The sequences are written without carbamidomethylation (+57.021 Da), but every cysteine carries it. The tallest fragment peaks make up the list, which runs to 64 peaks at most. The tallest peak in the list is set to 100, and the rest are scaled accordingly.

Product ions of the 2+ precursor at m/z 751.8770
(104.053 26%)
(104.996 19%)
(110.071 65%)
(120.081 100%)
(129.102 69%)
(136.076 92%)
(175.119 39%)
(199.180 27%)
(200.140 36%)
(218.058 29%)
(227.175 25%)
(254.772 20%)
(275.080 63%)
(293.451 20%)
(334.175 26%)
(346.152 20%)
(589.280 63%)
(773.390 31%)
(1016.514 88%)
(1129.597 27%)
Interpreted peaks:
175.119 → y1
589.280 → y5
773.390 → y7
1016.514 → y10
1129.597 → y11
218.058 → b2
275.080 → b3
104.053 → imm. M
ID: GCGVLSGVAIPGMER (confidence 99%)
Modifications: only the fixed ones; Chemical formula: C62H107N19O20S2; Calculated monoisotopic mass: 1501.7381 Da; Protein: Uncharacterized protein ZK1073.1 (ZK1073.1, O02485); Location: 281-295; Organism: Caenorhabditis elegans; Neutral mass: 1501.739 Da

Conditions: The sample is from Caenorhabditis elegans. The study asks how C. elegans encodes a learned salt concentration, and seeks neuronal targets of the kinase PKC-1. Neuron-specific proteins were biotinylated by pan-neuronal TurboID and enriched with streptavidin. Total and phosphopeptide profiles were then compared between pkc-1 loss-of-function mutants and worms expressing gain-of-function pkc-1 pan-neuronally, in triplicate. Protein cleavage by trypsin. Tandem mass spectra were obtained on Q Exactive HF by means of HCD fragmentation.